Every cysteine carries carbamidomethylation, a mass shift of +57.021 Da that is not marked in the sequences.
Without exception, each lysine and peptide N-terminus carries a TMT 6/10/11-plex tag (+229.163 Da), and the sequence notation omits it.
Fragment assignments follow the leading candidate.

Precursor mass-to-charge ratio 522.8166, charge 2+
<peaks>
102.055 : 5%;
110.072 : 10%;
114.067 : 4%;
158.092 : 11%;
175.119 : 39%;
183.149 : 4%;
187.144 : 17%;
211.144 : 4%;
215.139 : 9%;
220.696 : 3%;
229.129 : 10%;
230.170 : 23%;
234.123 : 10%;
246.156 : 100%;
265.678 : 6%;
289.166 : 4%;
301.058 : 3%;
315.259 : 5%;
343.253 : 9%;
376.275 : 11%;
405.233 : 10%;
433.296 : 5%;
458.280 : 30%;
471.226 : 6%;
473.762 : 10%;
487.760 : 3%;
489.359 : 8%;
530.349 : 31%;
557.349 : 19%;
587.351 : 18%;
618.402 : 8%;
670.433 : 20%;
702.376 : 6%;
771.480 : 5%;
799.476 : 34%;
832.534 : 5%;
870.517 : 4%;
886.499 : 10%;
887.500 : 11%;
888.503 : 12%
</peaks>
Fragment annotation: {"y1": 175.12, "y2": 246.16, "y5": 587.35, "y6": 702.38, "b1": 343.25, "b2": 458.28, "b3": 557.35, "b4": 670.43, "b5": 799.48, "b6": 870.52, "y1-NH3": 158.09, "y2-NH3": 229.13, "a1": 315.26, "a5": 771.48, "Imm-E": 102.06, "intact tag": 230.17}
Best candidate: LDVLEAR
Confidence: 99%
Formula: C43[13C]4H82N11[15N]O14 | Calculated monoisotopic mass: 1043.6178 Da | Precursor mass error: +0.8 ppm | Matched intensity: 63% | Bond coverage: 6 of 6 | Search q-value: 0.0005 | Protein match: Asparagine--tRNA ligase (asnS, A0A6P1ZBL7) | Observed mass: 1043.619 Da | Order not shown by the fragments: none

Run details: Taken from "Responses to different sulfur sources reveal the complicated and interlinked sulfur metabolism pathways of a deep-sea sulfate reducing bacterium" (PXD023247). Material from Oceanidesulfovibrio marinus was analysed. The sample: run type: fraction series; strain: CS1; material: cells. The protein sample was treated with trypsin for digestion. Which instrument and fragmentation? Q Exactive Plus and HCD.